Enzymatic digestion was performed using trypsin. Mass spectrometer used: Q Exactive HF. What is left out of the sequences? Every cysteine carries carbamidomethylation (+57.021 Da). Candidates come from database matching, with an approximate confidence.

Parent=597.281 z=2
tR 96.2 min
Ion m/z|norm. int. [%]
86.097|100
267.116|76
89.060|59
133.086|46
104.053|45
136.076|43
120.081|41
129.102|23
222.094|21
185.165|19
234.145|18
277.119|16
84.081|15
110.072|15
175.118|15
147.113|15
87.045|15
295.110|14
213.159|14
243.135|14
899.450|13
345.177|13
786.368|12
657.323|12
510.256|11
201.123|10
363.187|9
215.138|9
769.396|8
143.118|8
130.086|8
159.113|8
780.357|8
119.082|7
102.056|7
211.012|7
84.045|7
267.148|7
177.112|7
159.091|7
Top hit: MYLEFFESK [firm]
PTMs: none; Chemical formula: C57H80N10O16S; Matched intensity: 65%; Bond coverage: 7 of 8; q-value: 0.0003; Neutral mass: 1192.547 Da; Stretches of unproven order: M1-Y2
What each peak is:
imm. E-H2O: 84.045
imm. K-NH3: 84.081
imm. L/I: 86.097
imm. E: 102.056
imm. M: 104.053
imm. F: 120.081
y1-H2O+: 129.102
y1-NH3+: 130.086
imm. Y: 136.076
y1+: 147.113
int LE-CO: 215.138
y2+: 234.145
int LE: 243.135
a2+: 267.116
int EF: 277.119
b2+: 295.110
y3-H2O+: 345.177
y3+: 363.187
y4+: 510.256
y5+: 657.323
y6+: 786.368
y7+: 899.450